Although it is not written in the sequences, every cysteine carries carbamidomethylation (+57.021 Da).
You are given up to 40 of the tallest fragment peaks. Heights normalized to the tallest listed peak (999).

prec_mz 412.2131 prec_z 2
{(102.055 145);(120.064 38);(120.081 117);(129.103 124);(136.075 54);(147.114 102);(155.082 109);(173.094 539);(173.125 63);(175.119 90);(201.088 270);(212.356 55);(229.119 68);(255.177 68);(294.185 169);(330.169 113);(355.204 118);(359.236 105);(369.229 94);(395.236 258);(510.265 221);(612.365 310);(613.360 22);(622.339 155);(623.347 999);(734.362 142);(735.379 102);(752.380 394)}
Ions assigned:
147.11  y1 +K
294.19  y2 +F
395.24  y3 +T
510.27  y4 +D
623.35  y5 +L
752.38  y6 +E
201.09  b2 +AE
129.10  y1-H2O
734.36  y6-H2O
173.09  a2
229.12  int. LD
330.17  int. LDT
102.06  immonium E
120.08  immonium F
Leading candidate: AELDTFK
Confidence: 99%
PTMs: none; Molecular formula: C37H58N8O13; Calculated monoisotopic mass: 822.4123 Da; Mass error: -0.8 ppm; Explained intensity: 73%; Bonds covered: 6 of 6; Order not fixed by the main ion series: none

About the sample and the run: The origin of the sample is Drosophila melanogaster. Recorded for this sample: strain: S2 cells; material: nuclear extract; extract: immunoprecipitation eluate. The peptides come from proteins digested with trypsin. The peptides were measured on Orbitrap Fusion Lumos.